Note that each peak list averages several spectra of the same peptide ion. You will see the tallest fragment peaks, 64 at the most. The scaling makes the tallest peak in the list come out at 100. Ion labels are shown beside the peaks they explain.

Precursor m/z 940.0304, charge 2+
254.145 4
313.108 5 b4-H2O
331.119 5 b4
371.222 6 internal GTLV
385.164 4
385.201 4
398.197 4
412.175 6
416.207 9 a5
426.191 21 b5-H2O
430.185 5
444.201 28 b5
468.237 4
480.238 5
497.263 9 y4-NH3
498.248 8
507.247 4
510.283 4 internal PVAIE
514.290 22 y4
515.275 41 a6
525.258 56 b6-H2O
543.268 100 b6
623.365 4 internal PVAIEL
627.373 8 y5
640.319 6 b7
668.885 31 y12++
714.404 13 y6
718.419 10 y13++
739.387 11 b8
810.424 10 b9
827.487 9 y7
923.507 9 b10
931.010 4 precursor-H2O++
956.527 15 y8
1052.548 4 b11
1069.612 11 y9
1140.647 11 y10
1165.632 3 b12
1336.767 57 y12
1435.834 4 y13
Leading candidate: GDGTLVPVAIELSLPELR
P(correct): 0.99
Other candidates: none
Mods: none | Monoisotopic mass: 1878.0462 Da | Intensity explained: 92% | Bond coverage: 11 of 17

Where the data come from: Material from Zea mays was analysed. Fragment ions were generated by CID.